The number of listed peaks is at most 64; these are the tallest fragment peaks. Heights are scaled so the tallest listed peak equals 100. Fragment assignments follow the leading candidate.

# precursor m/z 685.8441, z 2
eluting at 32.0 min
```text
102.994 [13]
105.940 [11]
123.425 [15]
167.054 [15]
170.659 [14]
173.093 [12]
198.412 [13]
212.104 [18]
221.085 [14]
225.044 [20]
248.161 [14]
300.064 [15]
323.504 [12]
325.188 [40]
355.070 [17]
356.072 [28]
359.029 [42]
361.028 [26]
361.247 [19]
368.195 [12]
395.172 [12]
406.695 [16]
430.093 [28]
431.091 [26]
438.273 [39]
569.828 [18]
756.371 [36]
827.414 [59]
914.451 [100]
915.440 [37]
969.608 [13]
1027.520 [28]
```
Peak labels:
* 173.093 = b2+
* 212.104 = b3-H2O+
* 756.371 = y7+
* 827.414 = y8+
* 914.451 = y9+
* 1027.520 = y10+
Candidate sequences:
1. ATGNLSASC(cam)GSALR(+6), 90%
Mods: carbamidomethylation on C9 and a heavy SILAC label on R14
Intensity explained: 32%
Bond coverage: 5 of 13
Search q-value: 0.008
Precursor neutral mass: 1369.674 Da
Order not fixed by the main ion series: A1-T2, G3-N4, S8-R14

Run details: This one is from Homo sapiens. Sample details: strain: SNU-5; material: cells; health: stomach cancer; fraction: fraction 7. The protease here was trypsin. Fragmentation was carried out by HCD, with Q Exactive as the instrument.